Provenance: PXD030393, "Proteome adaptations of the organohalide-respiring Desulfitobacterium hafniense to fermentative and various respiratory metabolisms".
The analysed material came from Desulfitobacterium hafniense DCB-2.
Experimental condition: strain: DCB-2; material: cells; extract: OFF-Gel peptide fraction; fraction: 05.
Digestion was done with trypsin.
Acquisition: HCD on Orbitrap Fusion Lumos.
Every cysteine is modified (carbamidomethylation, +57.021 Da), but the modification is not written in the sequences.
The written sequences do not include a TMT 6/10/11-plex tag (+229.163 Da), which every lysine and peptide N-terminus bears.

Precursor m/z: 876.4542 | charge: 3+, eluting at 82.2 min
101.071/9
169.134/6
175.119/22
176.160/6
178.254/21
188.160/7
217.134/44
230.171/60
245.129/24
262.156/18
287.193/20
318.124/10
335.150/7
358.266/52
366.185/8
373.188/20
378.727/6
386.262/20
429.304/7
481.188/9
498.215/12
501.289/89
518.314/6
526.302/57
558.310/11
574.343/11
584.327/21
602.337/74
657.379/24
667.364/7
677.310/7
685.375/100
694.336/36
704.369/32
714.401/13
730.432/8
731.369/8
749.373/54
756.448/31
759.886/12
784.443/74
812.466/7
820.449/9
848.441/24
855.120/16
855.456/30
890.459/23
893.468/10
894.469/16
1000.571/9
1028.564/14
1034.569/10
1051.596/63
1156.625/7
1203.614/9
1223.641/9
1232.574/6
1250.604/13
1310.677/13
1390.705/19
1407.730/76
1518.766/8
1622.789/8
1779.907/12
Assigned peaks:
  175.119 y1
  335.150 y2
  498.215 y3
  694.336 y5
  1051.596 y6
  526.302 y6²⁺
  1223.641 y8
  1310.677 y9
  1407.730 y10
  704.369 y10²⁺
  1779.907 y13
  890.459 y13²⁺
  287.193 b1
  386.262 b2
  501.289 b3
  602.337 b4
  749.373 b5
  848.441 b6
  318.124 y2-NH3
  481.188 y3-NH3
  677.310 y5-NH3
  1034.569 y6-NH3
  1390.705 y10-NH3
  1518.766 y11-NH3
  759.886 y11-NH3²⁺
  584.327 b4-H2O
  685.375 b5-CH4SO
  731.369 b5-H2O
  784.443 b6-CH4SO
  1028.564 b8-CH4SO
  1156.625 b9-CH4SO
  358.266 a2
  574.343 a4
  820.449 a6
  855.120 parent-CH4SO³⁺
  217.134 int(PF-CO)
  245.129 int(PF)
  373.188 int(PFQ)
  714.401 int(PSGDK)
  101.071 immonium Q
  230.171 tag ion
  855.456 parent-CH4SO³⁺ M+1
Likeliest peptide: GVDTM[Oxidation]VPFQPSGDKPVYCR
Confidence: 99%
Molecular formula: C110[13C]8H185N27[15N]2O34S2; Mass error: +4.5 ppm; Bond coverage: 14 of 18; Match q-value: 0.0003